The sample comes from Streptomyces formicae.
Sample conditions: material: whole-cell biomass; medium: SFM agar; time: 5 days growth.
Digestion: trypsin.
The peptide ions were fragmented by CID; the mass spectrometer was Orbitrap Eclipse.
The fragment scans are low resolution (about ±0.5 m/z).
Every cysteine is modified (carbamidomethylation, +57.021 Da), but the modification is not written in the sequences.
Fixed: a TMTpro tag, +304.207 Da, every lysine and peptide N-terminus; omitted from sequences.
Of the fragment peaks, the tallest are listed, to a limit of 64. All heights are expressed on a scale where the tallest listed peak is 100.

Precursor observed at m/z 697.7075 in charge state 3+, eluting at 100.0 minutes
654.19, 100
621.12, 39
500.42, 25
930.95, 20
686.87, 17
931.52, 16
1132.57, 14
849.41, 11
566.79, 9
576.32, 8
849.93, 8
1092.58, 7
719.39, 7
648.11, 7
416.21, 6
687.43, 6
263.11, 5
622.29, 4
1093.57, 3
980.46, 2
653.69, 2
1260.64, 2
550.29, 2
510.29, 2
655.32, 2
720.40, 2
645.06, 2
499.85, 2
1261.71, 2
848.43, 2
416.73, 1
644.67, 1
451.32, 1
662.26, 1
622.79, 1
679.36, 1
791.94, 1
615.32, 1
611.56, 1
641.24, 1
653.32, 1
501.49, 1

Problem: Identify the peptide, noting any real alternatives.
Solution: RPDGTPAPFEPLDYVL, probability 99%

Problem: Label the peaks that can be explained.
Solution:
* 654.19 = b15+++
* 500.42 = b7++
* 930.95 = b14++
* 686.87 = b10++
* 849.41 = b13++
* 1092.58 = y9
* 719.39 = y6
* 416.21 = b5++
* 1093.57 = y9 iso1
* 980.46 = b15++
* 1260.64 = y11
* 720.40 = y6 iso1
* 1261.71 = y11 iso1